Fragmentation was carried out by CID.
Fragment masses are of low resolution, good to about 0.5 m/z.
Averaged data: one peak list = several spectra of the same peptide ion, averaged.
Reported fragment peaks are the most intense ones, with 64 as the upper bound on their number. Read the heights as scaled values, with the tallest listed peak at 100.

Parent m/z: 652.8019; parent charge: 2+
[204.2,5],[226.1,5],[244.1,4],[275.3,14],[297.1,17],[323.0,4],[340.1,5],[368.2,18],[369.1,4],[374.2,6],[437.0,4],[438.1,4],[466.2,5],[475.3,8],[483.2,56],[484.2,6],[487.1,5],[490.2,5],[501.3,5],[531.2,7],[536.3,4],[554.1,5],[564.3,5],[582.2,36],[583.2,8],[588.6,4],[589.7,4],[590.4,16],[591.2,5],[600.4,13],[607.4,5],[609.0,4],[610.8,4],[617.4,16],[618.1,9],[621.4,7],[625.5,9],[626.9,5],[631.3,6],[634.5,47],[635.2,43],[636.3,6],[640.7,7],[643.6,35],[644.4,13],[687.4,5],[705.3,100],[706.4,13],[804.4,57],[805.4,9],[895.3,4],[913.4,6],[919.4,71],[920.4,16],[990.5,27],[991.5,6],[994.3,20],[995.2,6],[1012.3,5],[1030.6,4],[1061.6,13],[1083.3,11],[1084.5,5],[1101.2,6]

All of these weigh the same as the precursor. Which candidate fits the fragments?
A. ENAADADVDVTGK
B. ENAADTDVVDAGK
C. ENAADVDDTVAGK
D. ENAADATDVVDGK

C, ENAADVDDTVAGK. b and y ions with a match: 12 for A, 12 for B, 17 for C and 10 for D.

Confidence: firm
Annotated peaks: y2 at 204.2 | b2-H2O at 226.1 | b2 at 244.1 | y3 at 275.3 | b3-H2O at 297.1 | b4-H2O at 368.2 | y4 at 374.2 | y5 at 475.3 | b5-H2O at 483.2 | b5 at 501.3 | b6-H2O at 582.2 | b6-H2O 13C at 583.2 | y6 at 590.4 | b6 at 600.4 | parent-H2O²⁺ at 643.6 | y7 at 705.3 | y7 13C at 706.4 | y8 at 804.4 | y8 13C at 805.4 | b9-H2O at 913.4 | y9 at 919.4 | y9 13C at 920.4 | y10 at 990.5 | y10 13C at 991.5 | b10 at 1030.6 | y11 at 1061.6